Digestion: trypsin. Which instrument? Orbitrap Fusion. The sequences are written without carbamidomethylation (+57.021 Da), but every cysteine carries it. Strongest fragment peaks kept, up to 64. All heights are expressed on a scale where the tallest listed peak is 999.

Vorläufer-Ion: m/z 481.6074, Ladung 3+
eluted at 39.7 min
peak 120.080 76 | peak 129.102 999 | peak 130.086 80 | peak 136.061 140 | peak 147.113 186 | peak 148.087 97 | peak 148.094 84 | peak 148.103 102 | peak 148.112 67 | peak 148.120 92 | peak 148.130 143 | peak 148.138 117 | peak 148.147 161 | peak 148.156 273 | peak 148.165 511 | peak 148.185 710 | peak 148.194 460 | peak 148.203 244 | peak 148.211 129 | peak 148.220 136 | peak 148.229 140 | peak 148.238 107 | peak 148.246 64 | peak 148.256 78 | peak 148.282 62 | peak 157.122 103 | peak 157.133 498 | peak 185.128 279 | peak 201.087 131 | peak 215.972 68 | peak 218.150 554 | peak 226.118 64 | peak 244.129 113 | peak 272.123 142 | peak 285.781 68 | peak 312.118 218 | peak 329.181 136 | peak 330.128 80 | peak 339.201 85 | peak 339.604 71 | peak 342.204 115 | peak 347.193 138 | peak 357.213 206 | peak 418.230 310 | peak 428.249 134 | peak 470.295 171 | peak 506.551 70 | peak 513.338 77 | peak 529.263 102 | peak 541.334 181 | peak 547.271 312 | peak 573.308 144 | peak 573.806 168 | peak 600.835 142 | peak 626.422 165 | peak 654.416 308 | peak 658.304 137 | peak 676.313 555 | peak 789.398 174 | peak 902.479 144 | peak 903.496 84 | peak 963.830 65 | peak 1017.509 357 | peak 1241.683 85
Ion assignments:
y1-H2O: 129.10
y1-NH3: 130.09
y1: 147.11
a2: 157.13
b2: 185.13
y2: 218.15
internal-AEA: 272.12
internal-EEA-H2O: 312.12
y3-H2O: 329.18
internal-EEA: 330.13
internal-DLL: 342.20
y3: 347.19
internal-IKD: 357.21
y4: 418.23
internal-AIKD: 428.25
internal-IKDL: 470.30
a5: 513.34
y5-H2O: 529.26
b5: 541.33
y5: 547.27
y10^2: 573.31
y10^2+i: 573.81
a6: 626.42
b6: 654.42
y6-H2O: 658.30
y6: 676.31
y7: 789.40
y8: 902.48
y9: 1017.51
Proposed peptide: IAIKDLLEEAEAK
Confidence in the match: 99%
Share of listed intensity explained: 58% | Neutral mass: 1441.800 Da | Order taken from the database: I1-A2